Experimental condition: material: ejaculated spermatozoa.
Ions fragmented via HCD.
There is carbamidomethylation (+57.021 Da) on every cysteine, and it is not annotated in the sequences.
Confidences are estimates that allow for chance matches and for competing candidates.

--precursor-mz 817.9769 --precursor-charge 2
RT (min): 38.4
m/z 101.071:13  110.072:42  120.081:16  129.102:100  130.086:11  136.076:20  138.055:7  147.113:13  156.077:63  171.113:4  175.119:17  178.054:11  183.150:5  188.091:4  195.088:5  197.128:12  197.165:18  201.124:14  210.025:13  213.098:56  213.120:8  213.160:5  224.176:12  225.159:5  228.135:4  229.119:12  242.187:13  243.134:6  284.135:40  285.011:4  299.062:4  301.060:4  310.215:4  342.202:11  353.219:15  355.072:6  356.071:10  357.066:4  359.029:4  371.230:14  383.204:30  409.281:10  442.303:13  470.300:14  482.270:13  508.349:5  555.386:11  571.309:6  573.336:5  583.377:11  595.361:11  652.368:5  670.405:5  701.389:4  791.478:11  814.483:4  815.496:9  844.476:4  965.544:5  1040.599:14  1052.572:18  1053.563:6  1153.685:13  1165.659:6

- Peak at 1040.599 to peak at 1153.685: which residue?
  Gap 113.086: leucine or isoleucine (L/I), residue mass 113.084.

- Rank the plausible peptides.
  KLEVISSSPVLVVAGH
Chance of being right: 99%

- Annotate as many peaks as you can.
  110.072 [imm H] | 156.077 [y1+] | 171.113 [int. VA] | 195.088 [y2-H2O+] | 197.128 [int. PV] | 201.124 [int. IS] | 213.098 [y2+] | 213.160 [int. VI] | 224.176 [b2-H2O+] | 225.159 [b2-NH3+] | 228.135 [int. VAG] | 229.119 [int. EV] | 242.187 [b2+] | 243.134 [int. LE] | 284.135 [y3+] | 310.215 [int. PVL] | 342.202 [int. LEV] | 353.219 [b3-H2O+] | 371.230 [b3+] | 383.204 [y4+] | 409.281 [int. PVLV] | 442.303 [a4+] | 470.300 [b4+] | 482.270 [y5+] | 508.349 [int. PVLVV] | 555.386 [a5+] | 583.377 [b5+] | 595.361 [y6+] | 791.478 [y8+] | 844.476 [b8+] | 965.544 [y10+] | 1040.599 [b10+] | 1052.572 [y11+] | 1153.685 [b11+] | 1165.659 [y12+]